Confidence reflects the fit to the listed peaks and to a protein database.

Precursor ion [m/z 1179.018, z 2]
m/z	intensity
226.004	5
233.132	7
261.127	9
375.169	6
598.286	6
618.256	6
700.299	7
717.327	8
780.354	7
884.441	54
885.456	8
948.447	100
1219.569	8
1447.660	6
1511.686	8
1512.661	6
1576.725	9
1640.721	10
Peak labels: y7 = 780.35; y9 = 948.45; y12 = 1219.57; y14 = 1511.69; y15 = 1640.72; b2 = 261.13; b3 = 375.17; b6 = 618.26; b7 = 717.33; y15-CH4SO = 1576.73; b7-NH3 = 700.30; a2 = 233.13; internal PATEAQ = 598.29
ID: M(+15.99)LNDGAVEYEDGVPATEAQM(+15.99)GK - 0.90
Modifications: oxidation on M1 and oxidation on M20
Intensity explained: 70%
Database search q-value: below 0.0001
Source protein: Cytochrome c domain-containing protein (LOC101248061, A0A3Q7FDY7)
Protein's organism: Solanum lycopersicum
Measured neutral mass: 2356.021 Da
Order not fixed by the main ion series: M1-L2, D4-A6, Y9-E10, D11-V13, P14-A15, T16-K22

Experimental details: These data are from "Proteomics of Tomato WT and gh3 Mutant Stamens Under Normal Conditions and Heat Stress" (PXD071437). organism=Solanum lycopersicum. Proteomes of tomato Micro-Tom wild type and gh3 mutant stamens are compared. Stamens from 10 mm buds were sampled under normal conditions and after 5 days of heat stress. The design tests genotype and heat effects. Experimental condition: strain: Micro-Tom; material: stamens from 10 mm floral buds. Peptides were generated by digestion with trypsin. Acquisition instrument: Q Exactive.